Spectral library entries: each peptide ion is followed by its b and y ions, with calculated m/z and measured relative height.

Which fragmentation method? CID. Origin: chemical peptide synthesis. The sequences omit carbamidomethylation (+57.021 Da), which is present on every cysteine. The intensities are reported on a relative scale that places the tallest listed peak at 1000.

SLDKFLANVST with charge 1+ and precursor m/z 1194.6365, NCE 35
420.209, 1 y(4); 444.245, 31 b(4); 491.246, 1 y(5); 591.314, 136 b(5); 604.330, 11 y(6);
704.398, 214 b(6); 751.398, 26 y(7); 775.435, 337 b(7); 879.493, 85 y(8); 889.478, 113 b(8);
988.546, 1000 b(9); 994.520, 48 y(9); 1075.578, 329 b(10); 1107.604, 2 y(10)

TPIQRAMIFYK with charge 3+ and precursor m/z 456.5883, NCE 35
147.113, 36 y(1); 199.108, 102 b(2); 229.126, 8 y(3)++; 285.668, 16 y(4)++; 298.679, 50 b(5)++;
310.176, 36 y(2); 312.192, 53 b(3); 334.198, 35 b(6)++; 351.188, 6 y(5)++; 386.707, 11 y(6)++;
399.718, 59 b(7)++; 440.250, 45 b(4); 457.245, 1 y(3); 464.757, 49 y(7)++; 528.787, 652 y(8)++;
529.794, 99 b(9)++; 570.329, 111 y(4); 585.329, 1000 y(9)++; 596.352, 15 b(5); 611.326, 25 b(10)++;
633.855, 994 y(10)++; 667.389, 10 b(6); 701.369, 33 y(5); 772.406, 21 y(6); 798.429, 16 b(7);
911.513, 15 b(8); 928.507, 2 y(7); 1056.566, 1 y(8); 1058.582, 13 b(9)

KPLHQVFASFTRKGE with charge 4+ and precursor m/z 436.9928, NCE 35
148.060, 21 y(1); 159.438, 1 b(4)+++; 167.092, 1 y(3)++; 170.123, 1 b(3)++; 197.447, 1 y(5)+++;
202.124, 2 b(5)+++; 205.082, 4 y(2); 226.155, 3 b(2); 235.147, 2 b(6)+++; 238.653, 19 b(4)++;
245.143, 3 y(4)++; 246.470, 1 y(6)+++; 284.169, 1 b(7)+++; 295.666, 11 y(5)++; 299.159, 1 y(8)+++;
302.682, 33 b(5)++; 307.848, 2 b(8)+++; 333.177, 3 y(3); 336.859, 2 b(9)+++; 339.239, 7 b(3);
348.182, 36 y(9)+++; 352.216, 37 b(6)++; 369.201, 10 y(6)++; 381.205, 6 y(10)+++; 412.717, 52 y(7)++;
419.564, 33 b(11)+++; 423.891, 45 y(11)+++; 425.750, 102 b(7)++; 448.235, 41 y(8)++; 461.269, 8 b(8)++;
469.577, 61 y(12)+++; 471.598, 3 b(12)+++; 476.298, 51 b(4); 489.278, 4 y(4); 504.785, 8 b(9)++;
507.272, 42 y(13)+++; 514.296, 6 b(13)+++; 521.769, 199 y(9)++; 539.623, 1000 y(14)+++; 571.304, 121 y(10)++;
578.319, 3 b(10)++; 590.326, 17 y(5); 604.357, 7 b(5); 635.333, 68 y(11)++; 703.862, 42 y(12)++;
706.893, 5 b(12)++; 737.394, 5 y(6); 760.404, 9 y(13)++; 824.426, 8 y(7); 850.493, 1 b(7);
895.463, 4 y(8); 921.531, 1 b(8); 1008.562, 1 b(9); 1042.532, 2 y(9); 1141.600, 1 y(10)

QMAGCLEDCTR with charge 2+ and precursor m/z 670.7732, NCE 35
260.106, 70 b(2); 276.167, 187 y(2); 331.143, 104 b(3); 388.165, 309 b(4); 397.179, 46 y(6)++;
436.197, 374 y(3); 477.194, 123 y(7)++; 505.705, 223 y(8)++; 541.224, 585 y(9)++; 548.196, 69 b(5);
551.224, 795 y(4); 680.267, 1000 y(5); 790.322, 85 b(7); 793.351, 756 y(6); 905.349, 88 b(8);
953.382, 167 y(7); 1010.403, 297 y(8); 1065.380, 89 b(9); 1081.440, 547 y(9); 1166.427, 92 b(10);
1212.481, 42 y(10)

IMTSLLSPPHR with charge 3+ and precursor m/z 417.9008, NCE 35
156.593, 3 y(2)++; 175.119, 7 y(1); 205.119, 2 y(3)++; 245.132, 117 b(2); 253.645, 182 y(4)++;
297.161, 87 y(5)++; 312.178, 3 y(2); 346.180, 14 b(3); 353.703, 40 y(6)++; 409.231, 61 y(3);
410.245, 41 y(7)++; 433.212, 4 b(4); 453.761, 30 y(8)++; 504.285, 1000 y(9)++; 506.283, 142 y(4);
546.296, 38 b(5); 569.805, 165 y(10)++; 593.315, 78 y(5); 659.380, 28 b(6); 706.399, 16 y(6);
746.412, 9 b(7); 819.484, 3 y(7); 906.516, 1 y(8)